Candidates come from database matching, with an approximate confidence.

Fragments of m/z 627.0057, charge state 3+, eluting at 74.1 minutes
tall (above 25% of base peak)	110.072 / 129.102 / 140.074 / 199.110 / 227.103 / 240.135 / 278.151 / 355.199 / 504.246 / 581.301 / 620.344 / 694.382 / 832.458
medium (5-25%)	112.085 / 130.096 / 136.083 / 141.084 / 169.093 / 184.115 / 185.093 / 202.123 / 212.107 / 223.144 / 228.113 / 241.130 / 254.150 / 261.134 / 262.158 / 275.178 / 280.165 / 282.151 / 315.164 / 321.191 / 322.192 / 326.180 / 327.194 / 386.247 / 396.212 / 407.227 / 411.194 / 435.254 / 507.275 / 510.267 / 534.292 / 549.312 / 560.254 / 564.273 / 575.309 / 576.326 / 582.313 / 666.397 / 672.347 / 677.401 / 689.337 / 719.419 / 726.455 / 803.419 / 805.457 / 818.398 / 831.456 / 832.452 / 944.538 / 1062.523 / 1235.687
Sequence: QTLANALHLVGVSAPEKM [low, 60%]
Precursor neutral mass: 1877.995 Da
Annotated peaks:
110.072: imm H
278.151: y2
315.164: int(GVSA)
355.199: int(PEK)
504.246: y4
507.275: y10-NH3++
510.267: b5-H2O
575.309: y11-H2O++
581.301: b6-H2O
694.382: b7-H2O
818.398: y8
831.456: b8-H2O
944.538: b9-H2O

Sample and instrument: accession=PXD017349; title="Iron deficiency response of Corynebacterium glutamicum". The sample is from Corynebacterium glutamicum ATCC 13032. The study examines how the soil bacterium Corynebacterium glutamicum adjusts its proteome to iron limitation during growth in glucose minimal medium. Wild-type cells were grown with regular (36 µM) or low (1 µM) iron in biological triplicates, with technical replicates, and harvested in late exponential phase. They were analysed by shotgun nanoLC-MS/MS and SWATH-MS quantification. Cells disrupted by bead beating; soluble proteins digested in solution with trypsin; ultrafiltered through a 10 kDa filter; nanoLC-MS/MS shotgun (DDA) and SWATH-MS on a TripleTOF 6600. Proteins were cut into peptides with trypsin. The instrument was TripleTOF 6600.